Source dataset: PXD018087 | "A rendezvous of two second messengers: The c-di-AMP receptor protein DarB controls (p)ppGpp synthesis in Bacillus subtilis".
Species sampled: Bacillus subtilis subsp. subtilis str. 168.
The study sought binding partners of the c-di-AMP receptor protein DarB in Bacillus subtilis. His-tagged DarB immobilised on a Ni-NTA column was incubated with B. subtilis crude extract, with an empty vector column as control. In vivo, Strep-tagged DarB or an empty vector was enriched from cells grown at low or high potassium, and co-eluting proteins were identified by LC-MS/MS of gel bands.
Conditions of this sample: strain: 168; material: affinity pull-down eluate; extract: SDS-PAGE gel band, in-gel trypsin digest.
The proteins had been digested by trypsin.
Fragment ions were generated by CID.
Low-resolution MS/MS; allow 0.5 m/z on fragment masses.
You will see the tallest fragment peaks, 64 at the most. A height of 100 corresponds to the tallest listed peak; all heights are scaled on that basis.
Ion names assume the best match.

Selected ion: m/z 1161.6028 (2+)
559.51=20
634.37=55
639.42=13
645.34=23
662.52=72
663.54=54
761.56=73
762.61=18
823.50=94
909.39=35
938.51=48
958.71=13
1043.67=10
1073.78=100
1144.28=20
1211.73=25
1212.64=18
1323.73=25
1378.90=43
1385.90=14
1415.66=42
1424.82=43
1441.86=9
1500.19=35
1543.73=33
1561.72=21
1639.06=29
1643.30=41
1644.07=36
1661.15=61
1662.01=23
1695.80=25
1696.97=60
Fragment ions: 662.52 -> y5, 761.56 -> y6, 1323.73 -> y11, 1424.82 -> y12, 1639.06 -> y14, 1695.80 -> y15, 1561.72 -> b15, 1661.15 -> b16, 645.34 -> y5-NH3, 762.61 -> y6 iso1, 1662.01 -> b16 iso1
Proposed peptide: LGIDIDGTITAQDTFVPYLNR, probable
Calculated mass: 2321.1903 Da
Matched intensity: 34%
Backbone bonds with an ion: 6 of 20
Observed mass: 2321.191 Da
Stretches of unproven order: L1-D6, T8-I9, A11-F15, P17-R21